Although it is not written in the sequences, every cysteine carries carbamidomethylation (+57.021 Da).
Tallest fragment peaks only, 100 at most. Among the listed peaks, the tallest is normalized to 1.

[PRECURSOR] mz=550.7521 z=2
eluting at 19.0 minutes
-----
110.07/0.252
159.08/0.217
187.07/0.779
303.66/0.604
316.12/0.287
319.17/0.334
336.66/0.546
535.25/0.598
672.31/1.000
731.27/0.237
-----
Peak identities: 319.17 y3, 535.25 y5, 672.31 y6, 336.66 y6++, 187.07 b2, 316.12 b3, 159.08 a2, 110.07 Imm-H
Sequence: GEEIHTDGSR, 99%
Modified residues: none
Chemical formula: C43H69N15O19
Calculated mass: 1099.4894 Da
Order not shown by the fragments: G1-E2, T6-D7, G8-R10

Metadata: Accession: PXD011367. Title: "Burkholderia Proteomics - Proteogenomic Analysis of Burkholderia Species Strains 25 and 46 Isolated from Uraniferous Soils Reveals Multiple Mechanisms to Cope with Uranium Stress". The sample was sourced from Burkholderia sp. H5.7(2011). Experimental condition: strain: SRS-46; genome: SAMN08567954; material: cells; treatment: untreated (no uranium); dose: 0 µM uranium; time: 1 day; medium: 4 M medium with 0.04% yeast extract. Proteolytic enzyme: trypsin. Spectra from Q Exactive.